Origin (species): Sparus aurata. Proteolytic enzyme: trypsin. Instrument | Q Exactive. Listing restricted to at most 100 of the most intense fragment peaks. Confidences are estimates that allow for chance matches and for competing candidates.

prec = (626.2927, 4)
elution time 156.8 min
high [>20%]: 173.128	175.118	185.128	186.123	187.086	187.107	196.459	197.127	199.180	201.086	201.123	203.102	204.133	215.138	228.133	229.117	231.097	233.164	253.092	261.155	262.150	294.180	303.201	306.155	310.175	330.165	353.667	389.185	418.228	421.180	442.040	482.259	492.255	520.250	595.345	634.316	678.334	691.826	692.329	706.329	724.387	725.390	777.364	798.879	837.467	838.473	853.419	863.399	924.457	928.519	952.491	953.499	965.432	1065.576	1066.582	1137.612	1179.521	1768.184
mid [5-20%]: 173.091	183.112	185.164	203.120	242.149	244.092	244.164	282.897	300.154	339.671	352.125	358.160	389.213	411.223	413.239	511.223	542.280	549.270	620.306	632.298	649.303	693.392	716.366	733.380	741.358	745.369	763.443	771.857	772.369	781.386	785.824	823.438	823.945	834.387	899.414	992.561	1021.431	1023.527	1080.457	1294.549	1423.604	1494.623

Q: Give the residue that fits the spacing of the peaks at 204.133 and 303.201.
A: Spacing 99.068 -> valine (V), residue mass 99.068.

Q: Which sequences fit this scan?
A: PAHDVWAEDVDMRVNFAMDVGK, high

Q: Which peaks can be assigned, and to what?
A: 186.123: y2-H2O+ | 187.107: y2-NH3+ | 204.133: y2+ | 303.201: y3+ | 306.155: b3+ | 353.667: b6++ | 389.185: b7++ | 418.228: y4+ | 421.180: b4+ | 492.255: a5+ | 511.223: b9++ | 520.250: b5+ | 549.270: y5+ | 620.306: y6+ | 634.316: y11++ | 678.334: a6+ | 691.826: y12++ | 692.329: y12++ iso1 | 706.329: b6+ | 741.358: y13++ | 777.364: b7+ | 798.879: y14++ | 863.399: y15++ | 1021.431: b9+

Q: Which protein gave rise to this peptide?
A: Pyruvate kinase (PKM, A0A671VPU6), residues 542 to 563.

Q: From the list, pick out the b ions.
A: b3, b4, b5, b6, b7 and b9.